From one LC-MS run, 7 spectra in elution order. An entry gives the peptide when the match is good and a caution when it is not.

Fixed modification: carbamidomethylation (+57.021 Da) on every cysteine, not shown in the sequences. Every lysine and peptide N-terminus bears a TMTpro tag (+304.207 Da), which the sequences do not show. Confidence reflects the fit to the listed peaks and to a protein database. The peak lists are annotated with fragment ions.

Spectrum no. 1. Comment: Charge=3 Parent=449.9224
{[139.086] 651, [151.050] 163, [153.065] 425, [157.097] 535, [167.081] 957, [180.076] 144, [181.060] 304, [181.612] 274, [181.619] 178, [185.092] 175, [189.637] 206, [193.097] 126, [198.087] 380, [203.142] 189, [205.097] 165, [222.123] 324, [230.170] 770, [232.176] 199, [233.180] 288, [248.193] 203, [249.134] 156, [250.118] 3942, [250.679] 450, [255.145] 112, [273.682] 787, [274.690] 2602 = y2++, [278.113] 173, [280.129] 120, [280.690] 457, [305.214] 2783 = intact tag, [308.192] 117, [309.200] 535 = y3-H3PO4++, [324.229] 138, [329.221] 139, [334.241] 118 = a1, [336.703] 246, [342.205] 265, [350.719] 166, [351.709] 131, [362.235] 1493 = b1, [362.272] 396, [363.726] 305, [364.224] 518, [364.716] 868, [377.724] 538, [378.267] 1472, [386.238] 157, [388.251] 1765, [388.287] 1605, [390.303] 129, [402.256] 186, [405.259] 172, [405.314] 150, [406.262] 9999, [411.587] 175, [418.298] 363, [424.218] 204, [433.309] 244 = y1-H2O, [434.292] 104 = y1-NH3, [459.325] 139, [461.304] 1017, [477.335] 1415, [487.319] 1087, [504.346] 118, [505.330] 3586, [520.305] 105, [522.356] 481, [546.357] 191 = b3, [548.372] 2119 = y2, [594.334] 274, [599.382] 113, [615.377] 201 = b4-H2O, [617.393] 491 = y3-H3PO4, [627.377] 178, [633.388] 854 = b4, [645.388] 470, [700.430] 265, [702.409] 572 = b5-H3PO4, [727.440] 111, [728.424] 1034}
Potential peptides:
#1 GIASS(+79.97)PK (0.95)
PTMs: phosphorylation on S5
Chemical formula: C44[13C]14H101N10[15N]4O19P
Intensity explained: 22%
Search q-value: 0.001
Residues whose order the peaks leave open: I2-A3, P6-K7

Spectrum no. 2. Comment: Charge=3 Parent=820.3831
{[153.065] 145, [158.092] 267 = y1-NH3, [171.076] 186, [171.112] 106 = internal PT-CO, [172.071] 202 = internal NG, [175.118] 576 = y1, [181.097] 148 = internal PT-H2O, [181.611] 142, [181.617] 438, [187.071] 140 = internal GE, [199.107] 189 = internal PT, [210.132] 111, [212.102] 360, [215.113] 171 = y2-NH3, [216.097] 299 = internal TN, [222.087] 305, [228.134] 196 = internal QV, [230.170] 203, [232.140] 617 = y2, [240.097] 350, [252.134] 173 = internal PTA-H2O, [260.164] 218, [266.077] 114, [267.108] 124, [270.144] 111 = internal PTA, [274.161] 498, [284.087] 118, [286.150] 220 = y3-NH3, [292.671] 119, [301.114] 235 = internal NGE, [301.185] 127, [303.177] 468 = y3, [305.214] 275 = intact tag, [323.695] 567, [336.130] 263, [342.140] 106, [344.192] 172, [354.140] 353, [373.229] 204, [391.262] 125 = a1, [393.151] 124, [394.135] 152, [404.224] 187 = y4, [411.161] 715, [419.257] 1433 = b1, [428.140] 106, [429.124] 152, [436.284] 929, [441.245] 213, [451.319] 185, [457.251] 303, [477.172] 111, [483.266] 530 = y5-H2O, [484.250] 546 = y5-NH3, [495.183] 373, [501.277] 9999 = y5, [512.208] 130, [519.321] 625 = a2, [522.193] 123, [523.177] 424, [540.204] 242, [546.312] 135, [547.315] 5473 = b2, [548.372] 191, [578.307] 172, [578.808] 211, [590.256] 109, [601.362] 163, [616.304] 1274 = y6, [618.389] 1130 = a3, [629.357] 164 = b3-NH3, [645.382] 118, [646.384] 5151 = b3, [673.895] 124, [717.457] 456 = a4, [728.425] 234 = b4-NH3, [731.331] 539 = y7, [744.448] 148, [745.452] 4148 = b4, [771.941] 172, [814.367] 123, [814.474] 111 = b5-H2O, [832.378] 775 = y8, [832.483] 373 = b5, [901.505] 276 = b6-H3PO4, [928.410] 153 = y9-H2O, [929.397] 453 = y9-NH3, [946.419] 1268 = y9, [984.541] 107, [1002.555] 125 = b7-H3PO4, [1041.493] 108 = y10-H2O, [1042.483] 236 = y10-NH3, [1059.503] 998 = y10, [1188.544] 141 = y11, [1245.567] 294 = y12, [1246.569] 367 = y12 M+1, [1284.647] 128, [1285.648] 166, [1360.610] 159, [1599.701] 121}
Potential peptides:
#1 NQVVSS(+79.97)TNGELNTDDPTAGR (0.80)
#2 NQVVSST(+79.97)NGELNTDDPTAGR (0.15)
These differ only in where the modification sits.

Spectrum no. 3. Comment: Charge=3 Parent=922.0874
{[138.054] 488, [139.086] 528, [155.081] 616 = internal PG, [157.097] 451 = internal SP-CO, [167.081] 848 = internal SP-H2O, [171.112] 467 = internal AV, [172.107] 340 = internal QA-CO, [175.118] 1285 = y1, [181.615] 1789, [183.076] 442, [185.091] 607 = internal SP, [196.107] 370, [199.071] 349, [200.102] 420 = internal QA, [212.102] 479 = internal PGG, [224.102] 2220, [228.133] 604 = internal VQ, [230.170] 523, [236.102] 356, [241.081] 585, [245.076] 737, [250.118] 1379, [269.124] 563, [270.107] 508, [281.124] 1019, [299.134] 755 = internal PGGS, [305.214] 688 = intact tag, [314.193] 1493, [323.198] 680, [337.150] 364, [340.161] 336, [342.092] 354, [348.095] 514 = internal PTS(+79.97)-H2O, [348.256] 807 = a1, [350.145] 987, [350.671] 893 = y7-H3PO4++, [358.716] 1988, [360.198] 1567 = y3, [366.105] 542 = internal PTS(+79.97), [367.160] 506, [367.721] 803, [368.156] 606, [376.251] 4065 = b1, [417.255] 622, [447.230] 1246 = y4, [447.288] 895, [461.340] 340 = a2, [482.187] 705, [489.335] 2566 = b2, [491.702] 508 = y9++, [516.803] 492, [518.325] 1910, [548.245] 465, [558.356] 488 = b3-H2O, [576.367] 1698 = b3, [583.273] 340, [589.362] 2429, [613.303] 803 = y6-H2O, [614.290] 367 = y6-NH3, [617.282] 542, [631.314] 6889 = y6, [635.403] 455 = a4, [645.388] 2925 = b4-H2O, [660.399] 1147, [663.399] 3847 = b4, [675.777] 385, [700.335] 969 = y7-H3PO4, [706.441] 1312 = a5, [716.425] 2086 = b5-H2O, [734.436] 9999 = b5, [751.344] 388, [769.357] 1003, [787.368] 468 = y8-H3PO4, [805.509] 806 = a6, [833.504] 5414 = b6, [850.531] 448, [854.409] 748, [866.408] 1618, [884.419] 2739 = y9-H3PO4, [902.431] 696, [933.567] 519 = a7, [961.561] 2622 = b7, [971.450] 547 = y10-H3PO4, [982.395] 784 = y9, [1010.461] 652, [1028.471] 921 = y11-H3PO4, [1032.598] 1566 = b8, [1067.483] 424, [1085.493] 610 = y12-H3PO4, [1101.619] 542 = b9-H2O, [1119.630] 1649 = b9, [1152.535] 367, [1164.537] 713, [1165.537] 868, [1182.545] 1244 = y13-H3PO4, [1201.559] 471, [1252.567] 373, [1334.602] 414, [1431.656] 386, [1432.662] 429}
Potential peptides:
#1 ALSSAVQASPTS(+79.97)PGGSPSS(+79.97)PSSGQR (0.85)
#2 ALSSAVQASPT(+79.97)SPGGSPSS(+79.97)PSSGQR (0.10)
These differ only in where the modification sits.
PTMs: phosphorylation on S12 and phosphorylation on S19
Chemical formula: C101[13C]7H181N31[15N]2O47P2
Intensity explained: 65%
Residues whose order the peaks leave open: P10-S16, P17-S19, P20-S21, G23-Q24

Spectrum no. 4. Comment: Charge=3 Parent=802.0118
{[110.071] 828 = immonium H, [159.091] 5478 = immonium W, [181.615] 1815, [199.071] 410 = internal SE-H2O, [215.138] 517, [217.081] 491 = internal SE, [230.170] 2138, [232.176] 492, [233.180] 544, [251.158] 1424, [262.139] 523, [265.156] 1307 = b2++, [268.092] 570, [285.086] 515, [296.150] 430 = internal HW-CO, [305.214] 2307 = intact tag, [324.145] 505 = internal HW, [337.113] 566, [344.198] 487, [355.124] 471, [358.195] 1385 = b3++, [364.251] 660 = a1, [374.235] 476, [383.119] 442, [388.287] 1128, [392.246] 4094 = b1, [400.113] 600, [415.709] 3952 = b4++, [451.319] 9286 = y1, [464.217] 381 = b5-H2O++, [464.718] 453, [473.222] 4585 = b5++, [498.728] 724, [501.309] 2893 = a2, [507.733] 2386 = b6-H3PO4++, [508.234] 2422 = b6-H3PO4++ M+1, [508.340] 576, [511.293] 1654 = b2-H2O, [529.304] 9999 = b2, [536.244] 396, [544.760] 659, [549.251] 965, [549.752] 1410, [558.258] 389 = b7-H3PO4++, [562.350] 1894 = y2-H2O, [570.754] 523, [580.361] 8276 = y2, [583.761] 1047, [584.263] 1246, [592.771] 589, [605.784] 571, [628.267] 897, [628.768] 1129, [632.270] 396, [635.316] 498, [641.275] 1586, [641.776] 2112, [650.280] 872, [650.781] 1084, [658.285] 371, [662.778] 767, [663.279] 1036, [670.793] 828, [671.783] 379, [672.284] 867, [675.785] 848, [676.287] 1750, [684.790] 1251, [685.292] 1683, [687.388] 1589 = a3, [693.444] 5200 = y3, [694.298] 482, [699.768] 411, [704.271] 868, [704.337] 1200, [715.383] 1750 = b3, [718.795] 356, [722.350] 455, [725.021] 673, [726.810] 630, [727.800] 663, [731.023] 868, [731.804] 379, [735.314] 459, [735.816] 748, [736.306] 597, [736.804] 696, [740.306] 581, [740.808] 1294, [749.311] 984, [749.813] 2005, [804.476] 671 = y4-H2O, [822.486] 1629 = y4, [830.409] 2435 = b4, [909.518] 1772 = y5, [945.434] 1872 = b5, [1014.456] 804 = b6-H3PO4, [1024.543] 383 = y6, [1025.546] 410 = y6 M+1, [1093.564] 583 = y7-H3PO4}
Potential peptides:
#1 SHWDDS(+79.97)TS(+79.97)DSELEK (0.90)
PTMs: phosphorylation on S6 and phosphorylation on S8
Chemical formula: C83[13C]14H150N20[15N]4O42P2
Intensity explained: 61%
Residues whose order the peaks leave open: S6-S8

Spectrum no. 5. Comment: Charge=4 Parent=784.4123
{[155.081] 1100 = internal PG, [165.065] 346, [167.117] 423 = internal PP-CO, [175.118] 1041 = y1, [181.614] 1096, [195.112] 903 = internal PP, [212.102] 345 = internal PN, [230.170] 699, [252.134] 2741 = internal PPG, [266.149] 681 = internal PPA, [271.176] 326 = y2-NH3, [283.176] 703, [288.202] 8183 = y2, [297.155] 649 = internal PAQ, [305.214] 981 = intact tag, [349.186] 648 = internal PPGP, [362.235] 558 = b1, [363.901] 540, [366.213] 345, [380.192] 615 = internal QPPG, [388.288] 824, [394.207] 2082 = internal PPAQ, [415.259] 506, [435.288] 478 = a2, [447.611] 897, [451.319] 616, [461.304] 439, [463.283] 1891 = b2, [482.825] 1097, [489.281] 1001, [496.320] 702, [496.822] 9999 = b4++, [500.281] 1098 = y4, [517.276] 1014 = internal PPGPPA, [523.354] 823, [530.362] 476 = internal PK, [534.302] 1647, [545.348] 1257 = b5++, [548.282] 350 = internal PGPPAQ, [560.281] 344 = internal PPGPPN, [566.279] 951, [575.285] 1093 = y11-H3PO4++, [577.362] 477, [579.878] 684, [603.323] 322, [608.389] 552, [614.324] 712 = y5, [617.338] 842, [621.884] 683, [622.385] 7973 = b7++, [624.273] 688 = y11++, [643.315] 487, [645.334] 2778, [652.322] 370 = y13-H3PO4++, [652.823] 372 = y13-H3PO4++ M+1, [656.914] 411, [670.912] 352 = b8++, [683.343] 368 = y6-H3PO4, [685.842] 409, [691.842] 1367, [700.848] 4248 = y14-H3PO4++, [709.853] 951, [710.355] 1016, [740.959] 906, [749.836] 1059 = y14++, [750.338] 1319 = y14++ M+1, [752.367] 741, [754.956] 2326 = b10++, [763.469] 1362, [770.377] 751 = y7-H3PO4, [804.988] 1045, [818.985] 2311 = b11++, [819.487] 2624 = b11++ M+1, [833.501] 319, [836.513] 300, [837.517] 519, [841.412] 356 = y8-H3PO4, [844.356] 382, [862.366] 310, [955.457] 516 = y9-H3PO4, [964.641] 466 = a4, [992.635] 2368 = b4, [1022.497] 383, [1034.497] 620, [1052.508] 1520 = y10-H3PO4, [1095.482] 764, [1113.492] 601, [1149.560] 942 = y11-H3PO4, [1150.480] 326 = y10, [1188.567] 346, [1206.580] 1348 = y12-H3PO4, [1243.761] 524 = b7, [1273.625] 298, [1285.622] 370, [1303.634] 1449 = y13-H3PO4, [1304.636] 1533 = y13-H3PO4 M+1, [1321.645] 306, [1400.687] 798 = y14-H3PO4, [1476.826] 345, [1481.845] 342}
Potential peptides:
#1 GTPKPPGPPAQPPGPPNASS(+79.97)NPDLR (0.70)
#2 GTPKPPGPPAQPPGPPNAS(+79.97)SNPDLR (0.25)
These differ only in where the modification sits.

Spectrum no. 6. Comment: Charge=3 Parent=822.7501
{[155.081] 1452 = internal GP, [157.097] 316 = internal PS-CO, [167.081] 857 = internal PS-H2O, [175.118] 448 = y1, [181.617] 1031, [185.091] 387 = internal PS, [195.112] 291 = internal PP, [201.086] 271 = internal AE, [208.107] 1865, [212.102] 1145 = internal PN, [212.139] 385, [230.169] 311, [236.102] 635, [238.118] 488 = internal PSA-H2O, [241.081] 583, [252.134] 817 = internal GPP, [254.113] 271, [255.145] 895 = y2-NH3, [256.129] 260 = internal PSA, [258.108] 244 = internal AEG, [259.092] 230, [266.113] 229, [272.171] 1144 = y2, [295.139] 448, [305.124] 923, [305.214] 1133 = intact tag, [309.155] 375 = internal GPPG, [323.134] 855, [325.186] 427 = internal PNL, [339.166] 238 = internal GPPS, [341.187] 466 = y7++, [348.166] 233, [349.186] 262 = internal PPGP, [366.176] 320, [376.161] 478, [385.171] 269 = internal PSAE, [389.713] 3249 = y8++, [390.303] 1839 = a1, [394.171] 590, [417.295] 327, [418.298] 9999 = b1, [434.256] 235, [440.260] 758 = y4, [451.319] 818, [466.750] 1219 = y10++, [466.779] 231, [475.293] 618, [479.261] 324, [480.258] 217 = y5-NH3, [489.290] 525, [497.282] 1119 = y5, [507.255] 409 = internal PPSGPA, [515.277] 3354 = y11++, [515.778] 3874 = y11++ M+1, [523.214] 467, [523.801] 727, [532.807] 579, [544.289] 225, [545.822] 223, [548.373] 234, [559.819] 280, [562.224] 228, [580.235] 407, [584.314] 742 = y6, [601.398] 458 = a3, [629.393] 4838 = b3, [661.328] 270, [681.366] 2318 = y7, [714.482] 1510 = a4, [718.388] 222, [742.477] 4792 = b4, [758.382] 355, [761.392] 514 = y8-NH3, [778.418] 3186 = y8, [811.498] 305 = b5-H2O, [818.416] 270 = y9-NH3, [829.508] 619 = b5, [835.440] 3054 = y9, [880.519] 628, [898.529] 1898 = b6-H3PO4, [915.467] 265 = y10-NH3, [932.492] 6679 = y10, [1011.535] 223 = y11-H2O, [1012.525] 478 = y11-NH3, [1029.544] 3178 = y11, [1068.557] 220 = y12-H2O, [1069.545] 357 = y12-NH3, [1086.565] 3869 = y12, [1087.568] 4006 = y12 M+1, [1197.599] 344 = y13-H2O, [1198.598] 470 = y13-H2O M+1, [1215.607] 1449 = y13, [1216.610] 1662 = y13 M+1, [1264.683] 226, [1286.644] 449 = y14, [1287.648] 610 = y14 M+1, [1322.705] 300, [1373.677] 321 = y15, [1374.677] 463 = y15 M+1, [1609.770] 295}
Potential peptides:
#1 LPNLSS(+79.97)PSAEGPPGPPSGPAPR (0.98)
PTMs: phosphorylation on S6
Chemical formula: C99[13C]7H170N27[15N]2O36P
Intensity explained: 83%
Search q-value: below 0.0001
Residues whose order the peaks leave open: P2-N3, S6-P7, P19-A20

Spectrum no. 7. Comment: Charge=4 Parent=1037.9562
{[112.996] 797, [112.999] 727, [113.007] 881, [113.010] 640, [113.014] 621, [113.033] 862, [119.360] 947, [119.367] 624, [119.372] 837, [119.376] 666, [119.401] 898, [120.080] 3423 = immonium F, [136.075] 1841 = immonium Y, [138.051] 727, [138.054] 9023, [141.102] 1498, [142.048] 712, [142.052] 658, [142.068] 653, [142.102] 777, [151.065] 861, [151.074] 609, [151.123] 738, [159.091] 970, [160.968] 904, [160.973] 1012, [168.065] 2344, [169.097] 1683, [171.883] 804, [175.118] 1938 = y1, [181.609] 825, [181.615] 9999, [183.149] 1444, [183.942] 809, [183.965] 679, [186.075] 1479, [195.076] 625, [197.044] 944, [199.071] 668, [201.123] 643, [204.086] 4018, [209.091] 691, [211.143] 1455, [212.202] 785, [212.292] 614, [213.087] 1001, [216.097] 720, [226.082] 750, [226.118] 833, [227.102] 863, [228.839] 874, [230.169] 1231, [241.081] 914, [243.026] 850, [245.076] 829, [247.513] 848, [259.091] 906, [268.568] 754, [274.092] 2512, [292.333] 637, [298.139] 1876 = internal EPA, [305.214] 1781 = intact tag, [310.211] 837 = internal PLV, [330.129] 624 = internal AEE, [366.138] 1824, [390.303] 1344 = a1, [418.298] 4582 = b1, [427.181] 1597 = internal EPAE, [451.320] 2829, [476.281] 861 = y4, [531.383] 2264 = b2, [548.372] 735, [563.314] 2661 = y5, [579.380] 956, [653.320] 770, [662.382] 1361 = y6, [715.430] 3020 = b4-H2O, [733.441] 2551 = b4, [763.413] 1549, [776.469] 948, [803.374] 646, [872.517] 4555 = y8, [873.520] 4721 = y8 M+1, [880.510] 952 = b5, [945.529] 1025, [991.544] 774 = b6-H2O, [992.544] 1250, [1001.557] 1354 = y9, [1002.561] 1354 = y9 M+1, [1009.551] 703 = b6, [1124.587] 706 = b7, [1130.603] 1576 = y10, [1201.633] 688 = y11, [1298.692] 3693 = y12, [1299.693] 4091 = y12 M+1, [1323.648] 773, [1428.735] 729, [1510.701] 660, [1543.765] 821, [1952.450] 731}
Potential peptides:
#1 LISDFEDT(+79.97)DGEGGAYT(+79.97)DNELDEPAEEPLVSSITR (0.45)
#2 LISDFEDT(+79.97)DGEGGAY(+79.97)TDNELDEPAEEPLVSSITR (0.35)
#3 LISDFEDTDGEGGAY(+79.97)T(+79.97)DNELDEPAEEPLVSSITR (0.10)
These differ only in where the modification sits.

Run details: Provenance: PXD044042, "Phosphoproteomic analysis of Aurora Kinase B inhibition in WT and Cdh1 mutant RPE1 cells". Material from Homo sapiens was analysed. Sample conditions: strain: RPE1; material: cells; tmt mix: wild type and Cdh1 mutant, barasertib and untreated. Digestion enzyme: trypsin. Data were collected with HCD fragmentation on Orbitrap Eclipse.